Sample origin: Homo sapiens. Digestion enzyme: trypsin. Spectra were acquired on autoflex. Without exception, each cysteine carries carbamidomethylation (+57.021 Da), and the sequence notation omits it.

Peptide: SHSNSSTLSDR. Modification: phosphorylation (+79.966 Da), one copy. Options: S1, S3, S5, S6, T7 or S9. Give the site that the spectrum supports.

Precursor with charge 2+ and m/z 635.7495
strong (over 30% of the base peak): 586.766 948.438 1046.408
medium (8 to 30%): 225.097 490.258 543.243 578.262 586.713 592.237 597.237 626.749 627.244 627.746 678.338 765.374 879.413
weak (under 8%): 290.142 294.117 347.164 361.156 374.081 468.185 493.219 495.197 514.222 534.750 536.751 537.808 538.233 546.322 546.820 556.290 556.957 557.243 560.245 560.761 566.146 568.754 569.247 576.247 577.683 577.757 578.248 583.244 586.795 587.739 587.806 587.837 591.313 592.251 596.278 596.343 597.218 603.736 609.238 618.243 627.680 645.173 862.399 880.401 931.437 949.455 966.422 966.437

b2 at 225.097, y10++ at 592.237 and y9 at 1046.408 will fit S3 but will not fit S1. The ions y7 at 765.374 and y8 at 879.413 fit S3 and not S5. The fragment evidence, y6 at 678.338, y7 at 765.374 and y8 at 879.413, agrees with S3 but not with S6. The site is S3: SHS[+79.9663]NSSTLSDR.

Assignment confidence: confident
Annotation:
y2: 290.142
y4: 490.258
y6: 678.338
y7: 765.374
y8: 879.413
y9: 1046.408
y10++: 592.237
b2: 225.097
y9-H3PO4: 948.438
y10-H3PO4++: 543.243
b3-H3PO4: 294.117
b3-H2O: 374.081
b5-H3PO4: 495.197
precursor-H3PO4++: 586.766
precursor-H2O++: 626.749
precursor-NH3++: 627.244
precursor-NH3++ 13C: 627.746